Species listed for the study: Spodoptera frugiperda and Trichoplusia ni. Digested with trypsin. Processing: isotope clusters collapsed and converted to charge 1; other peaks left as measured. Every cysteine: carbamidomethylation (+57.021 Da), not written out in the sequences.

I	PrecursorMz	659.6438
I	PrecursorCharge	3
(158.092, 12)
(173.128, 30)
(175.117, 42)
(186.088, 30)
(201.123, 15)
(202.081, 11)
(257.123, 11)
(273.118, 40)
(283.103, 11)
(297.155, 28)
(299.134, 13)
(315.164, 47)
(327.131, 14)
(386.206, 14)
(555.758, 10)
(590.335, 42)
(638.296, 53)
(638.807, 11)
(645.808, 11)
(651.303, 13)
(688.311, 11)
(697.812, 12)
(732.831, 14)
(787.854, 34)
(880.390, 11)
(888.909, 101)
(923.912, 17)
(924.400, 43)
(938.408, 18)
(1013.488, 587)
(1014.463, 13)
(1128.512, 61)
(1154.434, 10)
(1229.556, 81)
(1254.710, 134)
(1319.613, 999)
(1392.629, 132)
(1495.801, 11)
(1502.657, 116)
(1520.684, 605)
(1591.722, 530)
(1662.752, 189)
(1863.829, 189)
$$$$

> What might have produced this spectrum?
LSNAAGAYTN[+0.9840]GHGGDTTGRR
Confidence: very likely

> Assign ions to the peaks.
158.09 y1-NH3 | 173.13 a2 | 175.12 y1 | 186.09 int(NA) | 201.12 b2 | 202.08 int(SN) | 257.12 int(NAA) | 273.12 int(SNA) | 297.16 b3-H2O | 315.16 b3 | 386.21 b4 | 555.76 y11-H2O++ | 590.34 y5 | 688.31 y13-NH3++ | 787.85 y16-NH3++ | 880.39 y18-NH3++ | 888.91 y18++ | 923.91 y19-NH3++ | 1013.49 y10 | 1128.51 y11 | 1229.56 y12 | 1392.63 y13 | 1502.66 y15-H2O | 1520.68 y15 | 1591.72 y16 | 1662.75 y17 | 1863.83 y19

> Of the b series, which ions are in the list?
b2, b3 and b4.

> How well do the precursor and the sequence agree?
The calculated m/z is 659.6438, so the error is 0.0 ppm.

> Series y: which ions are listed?
y1, y5, y10, y11, y12, y13, y15, y16, y17, y18 and y19.

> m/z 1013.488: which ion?
m/z: 1013.488 | Ion: y10 | Description: the last 10 residues (GHGGDTTGRR), charge 1+